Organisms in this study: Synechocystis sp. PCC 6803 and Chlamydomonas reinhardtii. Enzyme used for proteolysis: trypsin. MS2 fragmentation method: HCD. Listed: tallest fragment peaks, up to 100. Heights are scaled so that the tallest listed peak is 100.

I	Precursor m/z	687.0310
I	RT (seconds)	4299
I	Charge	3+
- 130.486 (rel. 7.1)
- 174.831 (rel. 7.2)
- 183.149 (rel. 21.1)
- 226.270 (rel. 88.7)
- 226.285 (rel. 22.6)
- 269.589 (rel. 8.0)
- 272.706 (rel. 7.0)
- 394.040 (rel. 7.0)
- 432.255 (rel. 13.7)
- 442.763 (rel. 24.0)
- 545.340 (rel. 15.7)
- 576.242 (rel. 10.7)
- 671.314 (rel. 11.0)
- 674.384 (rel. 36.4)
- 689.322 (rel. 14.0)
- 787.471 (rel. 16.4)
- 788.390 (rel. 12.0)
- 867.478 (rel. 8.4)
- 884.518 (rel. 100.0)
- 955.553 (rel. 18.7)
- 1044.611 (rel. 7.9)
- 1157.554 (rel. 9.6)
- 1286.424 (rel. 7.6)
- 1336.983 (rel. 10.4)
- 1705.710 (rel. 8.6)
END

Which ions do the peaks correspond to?
432.26 = y4; 545.34 = y5 +L; 674.38 = y6 +E; 787.47 = y7 +I; 884.52 = y8 +P; 442.76 = y8++; 955.55 = y9 +A; 576.24 = b5; 689.32 = b6 +I; 788.39 = b7 +V; 867.48 = y8-NH3; 671.31 = b6-H2O; 1157.55 = b11-H2O

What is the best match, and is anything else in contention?
YSHSTIVQTSAPIELGSLR
Certainty: confident, 99%

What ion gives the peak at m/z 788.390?
It is b7 at m/z 788.390: the first 7 residues (YSHSTIV), charge 1+.

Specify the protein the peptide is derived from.
NAD-dependent epimerase/dehydratase domain-containing protein (CHLRE_01g019250v5, A8HPS2, Chlamydomonas reinhardtii), residues 357 to 375.